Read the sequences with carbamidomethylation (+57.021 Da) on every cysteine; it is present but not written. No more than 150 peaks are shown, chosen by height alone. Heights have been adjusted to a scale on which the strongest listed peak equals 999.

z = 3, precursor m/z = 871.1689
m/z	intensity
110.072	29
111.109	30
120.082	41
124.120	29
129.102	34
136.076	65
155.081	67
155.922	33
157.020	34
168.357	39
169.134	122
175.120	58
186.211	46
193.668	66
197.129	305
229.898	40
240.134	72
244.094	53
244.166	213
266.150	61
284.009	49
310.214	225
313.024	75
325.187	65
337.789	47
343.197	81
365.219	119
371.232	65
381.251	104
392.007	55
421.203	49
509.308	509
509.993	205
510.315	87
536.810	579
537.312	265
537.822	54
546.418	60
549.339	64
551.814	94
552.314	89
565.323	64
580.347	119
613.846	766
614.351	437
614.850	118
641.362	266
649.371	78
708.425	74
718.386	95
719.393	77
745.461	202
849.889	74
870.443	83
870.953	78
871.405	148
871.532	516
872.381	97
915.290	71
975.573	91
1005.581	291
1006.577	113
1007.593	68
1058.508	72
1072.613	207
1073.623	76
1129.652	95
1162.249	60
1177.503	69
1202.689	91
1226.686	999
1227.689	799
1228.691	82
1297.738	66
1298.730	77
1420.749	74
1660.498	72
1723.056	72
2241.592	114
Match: VSALAQAPAPVPVLAPGPPQAVAPPAPK - 0.90
Molecular formula: C122H199N31O32; Precursor mass error: -1.9 ppm; Matched intensity: 67%; Backbone bonds with an ion: 11 of 27; Species: Homo sapiens; Observed mass: 2610.485 Da
Fragment assignments:
| m/z | ion |
|---|---|
| 129.102 | y1-H2O |
| 155.081 | int(PG) |
| 169.134 | int(PV-CO) |
| 197.129 | int(PV) |
| 240.134 | b3-H2O |
| 244.166 | y2 |
| 266.150 | int(PAP) |
| 310.214 | int(PVL) |
| 343.197 | int(SALA) |
| 365.219 | int(PAPV) |
| 371.232 | b4 |
| 381.251 | int(PVLA) |
| 509.308 | y5 |
| 510.315 | y5 M+1 |
| 536.810 | y11(2+) |
| 537.312 | y11(2+) M+1 |
| 565.323 | y12(2+) |
| 580.347 | y6 |
| 613.846 | y13(2+) |
| 614.351 | y13(2+) M+1 |
| 614.850 | y13(2+) M+2 |
| 641.362 | b7 |
| 649.371 | y14(2+) |
| 975.573 | y10 |
| 1005.581 | b11 |
| 1006.577 | b11 M+1 |
| 1072.613 | y11 |
| 1073.623 | y11 M+1 |
| 1129.652 | y12 |
| 1226.686 | y13 |
| 1227.689 | y13 M+1 |
| 1228.691 | y13 M+2 |
| 1297.738 | y14 |

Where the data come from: Taxonomy: Homo sapiens. Tandem mass spectra were obtained by HCD.